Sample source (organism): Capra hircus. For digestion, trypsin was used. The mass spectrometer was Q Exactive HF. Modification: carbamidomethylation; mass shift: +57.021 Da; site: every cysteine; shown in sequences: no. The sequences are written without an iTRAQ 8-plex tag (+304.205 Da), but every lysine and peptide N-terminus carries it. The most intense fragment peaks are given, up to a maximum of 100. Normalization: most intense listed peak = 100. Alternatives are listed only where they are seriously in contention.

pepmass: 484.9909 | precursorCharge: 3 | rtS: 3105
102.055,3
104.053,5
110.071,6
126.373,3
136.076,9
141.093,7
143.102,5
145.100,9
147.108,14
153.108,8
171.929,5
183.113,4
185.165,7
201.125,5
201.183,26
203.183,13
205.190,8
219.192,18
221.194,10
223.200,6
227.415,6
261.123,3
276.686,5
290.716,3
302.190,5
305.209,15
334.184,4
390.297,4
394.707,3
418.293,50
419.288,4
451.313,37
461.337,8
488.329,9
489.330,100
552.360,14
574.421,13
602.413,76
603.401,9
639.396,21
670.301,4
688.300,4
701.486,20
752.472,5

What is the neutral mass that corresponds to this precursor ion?
1451.951 Da, calculated as (m/z − 1.00728) × 3.

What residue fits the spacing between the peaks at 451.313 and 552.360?
The gap amounts to 101.047; the matching residue is threonine (T) at residue mass 101.048.

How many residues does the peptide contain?
It has 8 residues.

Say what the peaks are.
276.686 y2^2; 305.209 tag ion; 390.297 a1; 418.293 b1; 451.313 y1; 461.337 a2; 489.330 b2; 552.360 y2; 574.421 a3; 602.413 b3; 639.396 y3; 701.486 b4; 752.472 y4

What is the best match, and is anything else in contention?
LAIVLSTK 99%

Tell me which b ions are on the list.
b1, b2, b3 and b4.